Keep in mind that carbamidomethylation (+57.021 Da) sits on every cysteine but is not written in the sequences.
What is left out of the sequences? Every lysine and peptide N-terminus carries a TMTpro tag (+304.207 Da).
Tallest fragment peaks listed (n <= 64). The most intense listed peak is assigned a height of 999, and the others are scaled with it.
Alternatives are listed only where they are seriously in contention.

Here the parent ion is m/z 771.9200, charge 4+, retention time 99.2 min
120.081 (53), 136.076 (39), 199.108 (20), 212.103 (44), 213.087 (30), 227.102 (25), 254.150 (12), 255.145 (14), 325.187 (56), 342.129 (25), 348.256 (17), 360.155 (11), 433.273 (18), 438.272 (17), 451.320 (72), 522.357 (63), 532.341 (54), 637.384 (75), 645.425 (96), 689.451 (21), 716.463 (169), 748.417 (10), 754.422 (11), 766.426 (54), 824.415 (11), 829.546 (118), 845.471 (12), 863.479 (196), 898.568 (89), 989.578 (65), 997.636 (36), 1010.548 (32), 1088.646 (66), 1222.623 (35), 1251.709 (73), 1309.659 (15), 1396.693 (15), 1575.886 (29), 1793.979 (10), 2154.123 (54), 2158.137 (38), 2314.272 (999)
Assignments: 120.081: F immonium, 136.076: Y immonium, 199.108: internal PE-CO, 212.103: internal PN, 213.087: internal PD, 227.102: internal PE, 325.187: internal PNL, 342.129: internal PED, 360.155: internal PDF, 433.273: b1, 438.272: internal PNLL, 451.320: y1, 522.357: y2, 532.341: b2, 637.384: y3, 645.425: b3, 716.463: b4, 748.417: y4-H2O, 766.426: y4, 829.546: b5, 845.471: y5-H2O, 863.479: y5, 989.578: b6, 1010.548: y6, 1088.646: b7, 1222.623: y8, 1251.709: b8, 1309.659: y9, 1396.693: y10, 1575.886: b11
Proposed sequence: QVLALCVYPNLLSSPDFPEDAK (0.99)
PTMs: only the fixed ones | Precursor error: +0.3 ppm | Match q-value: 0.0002 | Protein's organism: Rattus norvegicus | Observed mass: 3083.651 Da

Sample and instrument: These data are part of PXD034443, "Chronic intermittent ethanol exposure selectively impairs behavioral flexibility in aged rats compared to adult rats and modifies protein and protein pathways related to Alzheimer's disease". Source species: Rattus norvegicus. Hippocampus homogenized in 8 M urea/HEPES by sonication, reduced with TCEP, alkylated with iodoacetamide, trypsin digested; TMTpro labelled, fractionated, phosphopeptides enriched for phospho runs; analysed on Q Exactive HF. Protease for the digest: trypsin. Source instrument: Q Exactive HF.